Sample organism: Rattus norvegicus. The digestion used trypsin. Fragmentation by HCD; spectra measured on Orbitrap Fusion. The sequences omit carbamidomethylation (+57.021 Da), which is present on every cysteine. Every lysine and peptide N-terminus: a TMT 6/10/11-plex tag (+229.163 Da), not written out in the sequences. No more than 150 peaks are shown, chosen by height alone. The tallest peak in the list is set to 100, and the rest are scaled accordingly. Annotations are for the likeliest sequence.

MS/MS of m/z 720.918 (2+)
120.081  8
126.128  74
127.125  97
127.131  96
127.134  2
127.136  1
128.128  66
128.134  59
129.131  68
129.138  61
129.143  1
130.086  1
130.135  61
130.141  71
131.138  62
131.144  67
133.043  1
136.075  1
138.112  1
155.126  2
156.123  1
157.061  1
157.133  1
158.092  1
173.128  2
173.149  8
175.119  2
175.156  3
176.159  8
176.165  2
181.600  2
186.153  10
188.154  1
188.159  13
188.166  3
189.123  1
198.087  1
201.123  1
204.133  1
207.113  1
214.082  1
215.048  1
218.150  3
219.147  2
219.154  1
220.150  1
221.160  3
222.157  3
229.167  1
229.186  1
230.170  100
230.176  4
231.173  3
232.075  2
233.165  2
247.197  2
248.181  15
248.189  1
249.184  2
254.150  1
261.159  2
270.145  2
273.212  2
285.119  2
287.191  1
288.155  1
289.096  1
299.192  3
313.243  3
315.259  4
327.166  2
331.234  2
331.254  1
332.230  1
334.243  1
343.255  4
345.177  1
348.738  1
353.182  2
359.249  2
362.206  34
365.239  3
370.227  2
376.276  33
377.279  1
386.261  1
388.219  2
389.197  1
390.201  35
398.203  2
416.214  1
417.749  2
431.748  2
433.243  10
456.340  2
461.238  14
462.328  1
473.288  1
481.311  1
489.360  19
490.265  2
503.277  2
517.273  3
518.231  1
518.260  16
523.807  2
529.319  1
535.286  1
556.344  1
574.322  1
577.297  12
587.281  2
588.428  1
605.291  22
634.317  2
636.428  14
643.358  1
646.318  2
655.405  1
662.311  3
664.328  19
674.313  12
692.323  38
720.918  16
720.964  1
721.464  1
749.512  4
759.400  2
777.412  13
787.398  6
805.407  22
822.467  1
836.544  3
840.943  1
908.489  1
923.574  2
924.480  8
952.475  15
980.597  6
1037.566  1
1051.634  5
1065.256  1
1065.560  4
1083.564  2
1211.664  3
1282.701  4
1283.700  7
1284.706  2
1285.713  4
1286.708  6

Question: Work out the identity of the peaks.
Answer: 376.276 = y1, 489.360 = y2, 636.428 = y3, 749.512 = y4, 836.544 = y5, 923.574 = y6, 980.597 = y7, 1051.634 = y8, 390.201 = b1, 461.238 = b2, 518.260 = b3, 605.291 = b4, 692.323 = b5, 805.407 = b6, 952.475 = b7, 1065.560 = b8, 359.249 = y1-NH3, 587.281 = b4-H2O, 674.313 = b5-H2O, 787.398 = b6-H2O, 362.206 = a1, 433.243 = a2, 490.265 = a3, 577.297 = a4, 664.328 = a5, 777.412 = a6, 924.480 = a7, 1037.566 = a8, 720.918 = precursor²⁺, 173.128 = int(SL-CO), 201.123 = int(SL), 233.165 = int(LF-CO), 261.159 = int(LF), 270.145 = int(SSL-H2O), 288.155 = int(SSL), 345.177 = int(GSSL), 120.081 = imm. F, 133.043 = imm. C(cam), 230.170 = tag ion, 126.128 = reporter, 127.125 = reporter, 127.131 = reporter, 127.134 = reporter, 127.136 = reporter, 128.128 = reporter, 128.134 = reporter, 129.131 = reporter, 129.138 = reporter, 129.143 = reporter, 130.135 = reporter, 130.141 = reporter, 131.138 = reporter, 131.144 = reporter, 231.173 = tag ion iso1, 377.279 = y1 iso1

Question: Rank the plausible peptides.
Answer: CAGSSLFLK
Probability correct: 99%

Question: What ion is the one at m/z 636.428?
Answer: The ion observed at m/z 636.428 is y3. It represents the last 3 residues (FLK), charge 1+.

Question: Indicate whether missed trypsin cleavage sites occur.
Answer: No, none.

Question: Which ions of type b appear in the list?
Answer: b1, b2, b3, b4, b5, b6, b7 and b8.

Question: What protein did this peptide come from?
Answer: ATP binding cassette subfamily A member 9 (Abca9, A0A0G2K3S4), residues 726 to 734; it is shared, with other genes numbering 3.